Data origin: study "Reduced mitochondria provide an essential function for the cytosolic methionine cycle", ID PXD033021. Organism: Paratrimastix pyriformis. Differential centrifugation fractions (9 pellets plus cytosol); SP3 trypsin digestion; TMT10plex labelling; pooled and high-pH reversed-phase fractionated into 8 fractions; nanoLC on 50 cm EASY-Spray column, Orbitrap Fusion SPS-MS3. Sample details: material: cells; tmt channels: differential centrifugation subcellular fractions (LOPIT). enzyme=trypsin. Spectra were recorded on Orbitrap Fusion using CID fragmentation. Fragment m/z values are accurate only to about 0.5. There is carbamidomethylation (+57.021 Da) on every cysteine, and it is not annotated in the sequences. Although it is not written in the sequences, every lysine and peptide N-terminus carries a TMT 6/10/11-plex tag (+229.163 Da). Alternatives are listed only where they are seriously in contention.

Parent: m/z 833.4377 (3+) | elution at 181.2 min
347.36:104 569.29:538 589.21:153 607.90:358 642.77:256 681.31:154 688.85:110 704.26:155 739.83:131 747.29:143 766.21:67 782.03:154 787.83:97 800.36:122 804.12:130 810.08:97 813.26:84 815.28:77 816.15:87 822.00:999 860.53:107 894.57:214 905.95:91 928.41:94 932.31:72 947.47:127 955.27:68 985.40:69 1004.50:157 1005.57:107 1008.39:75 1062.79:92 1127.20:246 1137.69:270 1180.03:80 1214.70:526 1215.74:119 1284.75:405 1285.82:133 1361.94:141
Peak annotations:
ion	m/z
y3	347.36
y5	589.21
y8	947.47
y9	1004.50
y11	1214.70
y11^2	607.90
y12	1361.94
y12^2	681.31
b4	747.29
b5	894.57
b6	1008.39
b7	1137.69
b7^2	569.29
b8	1284.75
b13^2	905.95
b17^2	1127.20
y9 isotope	1005.57
y11 isotope	1215.74
b8 isotope	1285.82
Candidates, best first:
  FQELFNEFPLGCVVELTAR [0.99]
Formula: C112[13C]4H177N26[15N]O32S
Error: +1.4 ppm
Matched intensity: 56%
Organism: Paratrimastix pyriformis
Precursor neutral mass: 2497.291 Da